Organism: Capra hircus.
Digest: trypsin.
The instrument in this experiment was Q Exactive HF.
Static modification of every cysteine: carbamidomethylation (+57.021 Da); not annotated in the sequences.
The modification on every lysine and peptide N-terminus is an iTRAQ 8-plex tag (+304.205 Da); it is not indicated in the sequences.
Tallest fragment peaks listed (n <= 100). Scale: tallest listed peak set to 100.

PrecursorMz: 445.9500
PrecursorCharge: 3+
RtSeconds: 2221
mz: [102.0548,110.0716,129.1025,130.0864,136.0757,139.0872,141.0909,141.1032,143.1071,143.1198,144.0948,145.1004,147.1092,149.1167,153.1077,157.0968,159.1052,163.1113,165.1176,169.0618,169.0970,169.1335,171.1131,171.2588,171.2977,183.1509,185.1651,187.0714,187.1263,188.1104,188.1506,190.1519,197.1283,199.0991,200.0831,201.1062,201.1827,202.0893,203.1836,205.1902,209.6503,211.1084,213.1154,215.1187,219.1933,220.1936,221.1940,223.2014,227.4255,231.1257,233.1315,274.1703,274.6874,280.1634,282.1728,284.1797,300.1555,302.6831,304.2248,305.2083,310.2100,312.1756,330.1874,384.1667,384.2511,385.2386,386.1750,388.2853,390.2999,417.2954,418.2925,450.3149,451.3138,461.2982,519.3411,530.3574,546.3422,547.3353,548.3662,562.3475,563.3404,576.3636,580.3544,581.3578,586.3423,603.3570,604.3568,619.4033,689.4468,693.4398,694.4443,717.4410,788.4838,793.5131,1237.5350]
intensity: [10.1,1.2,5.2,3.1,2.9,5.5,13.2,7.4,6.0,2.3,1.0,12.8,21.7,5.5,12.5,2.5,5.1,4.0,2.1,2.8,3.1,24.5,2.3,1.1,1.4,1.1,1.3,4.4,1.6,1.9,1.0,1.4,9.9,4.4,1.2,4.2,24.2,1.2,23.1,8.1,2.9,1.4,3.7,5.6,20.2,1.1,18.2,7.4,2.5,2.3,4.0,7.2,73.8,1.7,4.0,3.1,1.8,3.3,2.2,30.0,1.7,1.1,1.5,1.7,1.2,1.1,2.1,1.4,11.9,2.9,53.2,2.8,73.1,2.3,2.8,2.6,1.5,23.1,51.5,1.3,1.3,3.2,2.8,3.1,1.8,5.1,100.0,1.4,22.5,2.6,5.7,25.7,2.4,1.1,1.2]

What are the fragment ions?
451.3138 y1 +K, 548.3662 y2 +P, 274.6874 y2^2, 619.4033 y3 +A, 310.2100 y3^2, 418.2925 b1 +I, 547.3353 b2 +E, 604.3568 b3 +G, 717.4410 b4 +L, 788.4838 b5 +A, 530.3574 y2-H2O, 586.3423 b3-H2O, 390.2999 a1, 519.3411 a2, 576.3636 a3, 689.4468 a4, 169.0970 int(AP), 171.1131 int(GL), 187.0714 int(EG), 300.1555 int(EGL), 102.0548 imm(E), 305.2083 tag ion

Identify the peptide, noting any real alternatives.
IEGLAPK - firm

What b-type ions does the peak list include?
b1, b2, b3, b4 and b5.

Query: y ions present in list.
y1, y2 and y3.

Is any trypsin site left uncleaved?
Count: 0.

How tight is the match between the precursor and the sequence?
Error in ppm: -7.6 (calculated m/z 445.9534).